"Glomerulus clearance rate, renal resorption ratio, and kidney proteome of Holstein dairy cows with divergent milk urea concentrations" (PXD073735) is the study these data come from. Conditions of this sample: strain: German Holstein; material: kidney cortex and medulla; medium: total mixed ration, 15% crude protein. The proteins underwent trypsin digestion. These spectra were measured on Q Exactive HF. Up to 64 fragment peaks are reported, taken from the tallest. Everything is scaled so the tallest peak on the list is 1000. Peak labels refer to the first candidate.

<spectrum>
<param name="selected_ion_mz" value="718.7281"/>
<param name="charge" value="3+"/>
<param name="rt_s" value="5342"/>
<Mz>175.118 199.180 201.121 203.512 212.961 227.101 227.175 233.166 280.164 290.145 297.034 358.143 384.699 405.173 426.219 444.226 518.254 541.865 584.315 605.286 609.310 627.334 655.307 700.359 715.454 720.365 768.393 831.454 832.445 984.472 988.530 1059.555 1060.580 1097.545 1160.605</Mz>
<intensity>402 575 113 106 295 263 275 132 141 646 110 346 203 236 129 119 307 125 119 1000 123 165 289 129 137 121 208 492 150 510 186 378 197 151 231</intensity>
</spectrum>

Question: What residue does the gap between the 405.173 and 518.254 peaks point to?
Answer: Peak-to-peak difference 113.081; matches leucine or isoleucine (L/I), residue mass 113.084.

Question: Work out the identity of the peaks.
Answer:
m/z 175.118: y1 +R
m/z 290.145: y2 +D
m/z 405.173: y3 +D
m/z 518.254: y4 +L
m/z 605.286: y5 +S
m/z 831.454: y7 +LL
m/z 1059.555: y9 +DI
m/z 1160.605: y10 +T
m/z 227.175: b2 +IL
m/z 584.315: b5 +PEM
m/z 768.393: b7 +PS
m/z 700.359: y6-H2O
m/z 199.180: a2
m/z 201.121: int(SL)
m/z 227.101: int(PE)
m/z 358.143: int(PEM)
m/z 627.334: int(PSLITD)
m/z 655.307: int(PEMPSL)

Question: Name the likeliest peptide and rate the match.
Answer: ILPEMPSLITDILLSLDDR (confidence 99%)

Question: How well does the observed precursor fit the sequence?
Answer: Taking 718.7291 as the calculated m/z, the error equals -1.3 ppm.